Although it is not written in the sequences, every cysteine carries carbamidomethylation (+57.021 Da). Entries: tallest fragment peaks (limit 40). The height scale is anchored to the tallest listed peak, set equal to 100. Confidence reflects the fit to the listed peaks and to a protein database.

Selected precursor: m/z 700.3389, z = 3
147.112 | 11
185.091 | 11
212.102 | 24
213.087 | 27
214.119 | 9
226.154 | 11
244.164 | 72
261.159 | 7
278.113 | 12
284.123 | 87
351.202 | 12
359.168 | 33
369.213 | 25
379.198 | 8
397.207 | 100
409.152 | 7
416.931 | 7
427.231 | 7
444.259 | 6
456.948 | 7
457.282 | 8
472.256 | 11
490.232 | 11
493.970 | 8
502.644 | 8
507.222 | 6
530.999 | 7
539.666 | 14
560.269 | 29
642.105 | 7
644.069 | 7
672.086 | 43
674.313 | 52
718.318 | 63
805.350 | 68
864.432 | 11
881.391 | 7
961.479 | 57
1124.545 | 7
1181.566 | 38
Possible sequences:
1. (+26)-ADAIYNMIGYPNFIMDPK - 90%
Theoretical neutral mass: 2097.9904 Da
Explained intensity: 83%
Cleavages seen: 13 of 17
Residues whose order the peaks leave open: A1-D2, N12-I14, M15-D16
Peaks accounted for: y1 = 147.11, y2 = 244.16, y4 = 490.23, y7 = 864.43, y8 = 961.48, y9 = 1124.55, y10 = 1181.57, b2 = 213.09, b3 = 284.12, b4 = 397.21, b5 = 560.27, b6 = 674.31, b7 = 805.35, y2-18 = 226.15, b4-18 = 379.20, a2 = 185.09, a4 = 369.21, PN internal = 212.10, FI internal = 261.16, YN internal = 278.11, PNF internal = 359.17, YNM internal = 409.15, PNFI internal = 472.26, FIMD internal = 507.22, PNFIMD internal = 718.32

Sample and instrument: Organism: Canis lupus lupus. Conditions of this sample: material: periodontal ligament stem cells. Protein cleavage by trypsin. The instrument was Q Exactive.